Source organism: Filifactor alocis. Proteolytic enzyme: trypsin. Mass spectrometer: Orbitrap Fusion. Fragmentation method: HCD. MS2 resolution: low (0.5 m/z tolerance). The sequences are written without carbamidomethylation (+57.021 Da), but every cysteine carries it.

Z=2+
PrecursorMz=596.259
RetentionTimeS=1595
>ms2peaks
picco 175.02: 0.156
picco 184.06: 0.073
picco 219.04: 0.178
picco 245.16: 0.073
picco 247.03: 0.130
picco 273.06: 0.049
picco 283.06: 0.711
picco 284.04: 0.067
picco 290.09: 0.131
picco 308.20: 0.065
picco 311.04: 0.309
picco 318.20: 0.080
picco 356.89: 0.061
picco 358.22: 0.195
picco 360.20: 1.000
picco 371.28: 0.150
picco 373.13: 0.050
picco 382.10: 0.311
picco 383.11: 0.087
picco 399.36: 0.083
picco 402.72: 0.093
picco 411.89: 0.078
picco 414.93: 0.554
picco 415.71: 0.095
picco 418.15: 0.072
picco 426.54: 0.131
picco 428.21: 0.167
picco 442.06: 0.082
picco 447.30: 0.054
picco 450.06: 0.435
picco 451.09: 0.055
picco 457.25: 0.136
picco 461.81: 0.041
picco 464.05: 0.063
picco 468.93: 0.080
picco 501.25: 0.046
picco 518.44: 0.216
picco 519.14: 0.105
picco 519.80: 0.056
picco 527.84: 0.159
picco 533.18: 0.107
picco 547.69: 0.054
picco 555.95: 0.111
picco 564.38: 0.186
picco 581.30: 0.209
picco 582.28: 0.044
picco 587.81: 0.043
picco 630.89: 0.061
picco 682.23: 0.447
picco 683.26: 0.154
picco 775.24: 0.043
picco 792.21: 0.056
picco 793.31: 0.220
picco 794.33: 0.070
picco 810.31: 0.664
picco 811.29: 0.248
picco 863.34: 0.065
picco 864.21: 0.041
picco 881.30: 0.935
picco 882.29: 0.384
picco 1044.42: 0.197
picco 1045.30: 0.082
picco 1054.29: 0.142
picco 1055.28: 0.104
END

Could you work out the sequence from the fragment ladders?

The 2+ precursor ion, m/z 596.259, has neutral mass 1190.503 Da.

y ions in order from the C-terminus, measured from water plus a proton (19.018):
y1 175.02: +156.00 = R
y2 290.09: +115.07 = D
y3 418.15: +128.06 = K/Q
y4 581.30: +163.15 = Y
y5 682.23: +100.93 = T
y6 810.31: +128.08 = K/Q
y7 881.30: +70.99 = A
y8 1044.42: +163.12 = Y
MH+ - last y ion: 147.09 = a gap consistent with F, or M(+15.99)

b ions in order from the N-terminus, measured from a proton (1.007):
b2 311.04: +310.03 = a gap that fits F + Y, or M(+15.99) + Y (order open)
b3 382.10: +71.06 = A

From these steps alone: <gap 147.09>YA(K/Q)TY(K/Q)DR.

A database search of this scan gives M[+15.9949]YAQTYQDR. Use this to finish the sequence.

Gap 147.09 -> M[+15.9949] (147.035)
The whole peptide comes to 1190.503 Da, against 1190.503 measured.

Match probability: 0.99
Fragment assignments: 175.02 is y1; 290.09 is y2; 418.15 is y3; 581.30 is y4; 682.23 is y5; 810.31 is y6; 881.30 is y7; 1044.42 is y8; 311.04 is b2; 382.10 is b3; 273.06 is y2-17; 792.21 is y6-18; 793.31 is y6-17; 863.34 is y7-18; 283.06 is a2; 383.11 is b3 isotope; 582.28 is y4 isotope; 683.26 is y5 isotope; 794.33 is y6-17 isotope; 811.29 is y6 isotope; 864.21 is y7-18 isotope; 882.29 is y7 isotope; 1045.30 is y8 isotope